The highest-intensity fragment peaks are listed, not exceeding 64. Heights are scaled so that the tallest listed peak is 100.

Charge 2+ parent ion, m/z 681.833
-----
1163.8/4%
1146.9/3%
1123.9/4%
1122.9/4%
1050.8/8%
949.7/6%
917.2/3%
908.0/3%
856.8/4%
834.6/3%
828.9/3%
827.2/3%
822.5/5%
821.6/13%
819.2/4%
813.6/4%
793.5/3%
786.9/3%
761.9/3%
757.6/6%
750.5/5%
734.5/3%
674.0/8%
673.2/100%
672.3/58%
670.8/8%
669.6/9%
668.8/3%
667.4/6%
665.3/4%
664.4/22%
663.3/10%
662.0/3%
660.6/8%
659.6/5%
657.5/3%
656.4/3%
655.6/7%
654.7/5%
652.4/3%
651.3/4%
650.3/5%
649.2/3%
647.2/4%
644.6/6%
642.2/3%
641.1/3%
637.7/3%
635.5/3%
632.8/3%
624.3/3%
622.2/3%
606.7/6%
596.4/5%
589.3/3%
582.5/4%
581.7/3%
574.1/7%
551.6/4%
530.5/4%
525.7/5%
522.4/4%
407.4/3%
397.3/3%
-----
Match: QALTQADIDMEK (confidence 0.99)
Mods: none | Calculated monoisotopic mass: 1361.6497 Da | Protein match: Carboxypeptidase (SCPLa5-1, D8RU74) | Residues: 272-283 | Organism: Selaginella moellendorffii | Precursor neutral mass: 1361.651 Da | Order not fixed by the main ion series: Q1-A2, M10-K12
Labelled peaks: 673.2: prec-H2O^2+, 821.6: y7, 1050.8: y9, 949.7: y8, 750.5: y6, 822.5: y7 iso1, 596.4: b6-NH3, 1163.8: y10, 522.4: y4, 635.5: y5, 407.4: y3

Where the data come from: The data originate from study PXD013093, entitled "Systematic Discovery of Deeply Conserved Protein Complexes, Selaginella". Sample from Selaginella moellendorffii. Recorded for this sample: run type: fraction series; material: green tissue; extract: native protein extract, size exclusion chromatography; fraction: SEC fraction 23. Protease used: trypsin. Analysis was carried out on Orbitrap Fusion Lumos. The fragment scans are low resolution (about ±0.5 m/z).